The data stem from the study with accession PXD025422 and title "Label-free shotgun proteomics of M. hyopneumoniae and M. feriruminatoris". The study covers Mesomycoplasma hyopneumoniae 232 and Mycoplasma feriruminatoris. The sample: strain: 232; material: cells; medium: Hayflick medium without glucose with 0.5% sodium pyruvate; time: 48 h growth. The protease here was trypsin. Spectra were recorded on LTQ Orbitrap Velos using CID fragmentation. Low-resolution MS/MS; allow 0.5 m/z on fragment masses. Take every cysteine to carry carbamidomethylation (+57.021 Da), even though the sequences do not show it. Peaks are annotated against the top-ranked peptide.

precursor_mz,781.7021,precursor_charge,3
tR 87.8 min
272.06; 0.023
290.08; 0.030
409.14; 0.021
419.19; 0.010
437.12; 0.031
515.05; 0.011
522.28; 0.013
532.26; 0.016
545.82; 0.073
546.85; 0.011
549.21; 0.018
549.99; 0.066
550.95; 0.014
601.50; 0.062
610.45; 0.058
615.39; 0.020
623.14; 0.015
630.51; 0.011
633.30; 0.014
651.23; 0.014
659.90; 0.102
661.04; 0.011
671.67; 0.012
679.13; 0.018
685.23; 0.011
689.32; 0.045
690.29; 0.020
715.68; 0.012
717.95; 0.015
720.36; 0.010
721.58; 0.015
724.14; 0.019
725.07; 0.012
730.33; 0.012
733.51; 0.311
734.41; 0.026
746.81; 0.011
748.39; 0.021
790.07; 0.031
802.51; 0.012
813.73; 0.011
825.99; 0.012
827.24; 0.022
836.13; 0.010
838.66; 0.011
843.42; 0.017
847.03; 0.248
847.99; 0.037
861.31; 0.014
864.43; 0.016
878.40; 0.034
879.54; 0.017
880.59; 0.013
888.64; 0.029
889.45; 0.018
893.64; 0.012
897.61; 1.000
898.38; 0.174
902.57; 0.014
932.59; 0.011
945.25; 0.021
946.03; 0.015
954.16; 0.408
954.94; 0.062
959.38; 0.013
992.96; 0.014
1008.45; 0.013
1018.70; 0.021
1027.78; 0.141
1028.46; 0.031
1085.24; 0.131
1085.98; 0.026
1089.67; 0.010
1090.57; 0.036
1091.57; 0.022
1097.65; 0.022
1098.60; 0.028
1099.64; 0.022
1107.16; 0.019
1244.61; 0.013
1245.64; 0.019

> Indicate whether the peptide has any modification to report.
No, nothing to report.

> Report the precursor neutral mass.
Evaluating 3 × (m/z − 1.00728) gives 2342.084 Da.

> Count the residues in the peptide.
22 residues long.

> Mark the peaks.
1090.57 y11, 545.82 y11^2, 610.45 y12^2 +E, 659.90 y13^2 +V, 733.51 y14^2 +F, 790.07 y15^2 +L, 847.03 y16^2 +N, 897.61 y17^2 +T, 954.16 y18^2 +I, 1027.78 y19^2 +F, 1085.24 y20^2 +D, 290.08 b3 +SSD, 437.12 b4 +F, 878.40 b8, 272.06 b3-H2O, 748.39 b7-NH3, 409.14 a4, 879.54 b8 iso1, 1091.57 y11 iso1

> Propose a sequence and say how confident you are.
SSDFITNLFVEPEGSDRGSGTK 0.90

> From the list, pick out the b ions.
b3, b4 and b8.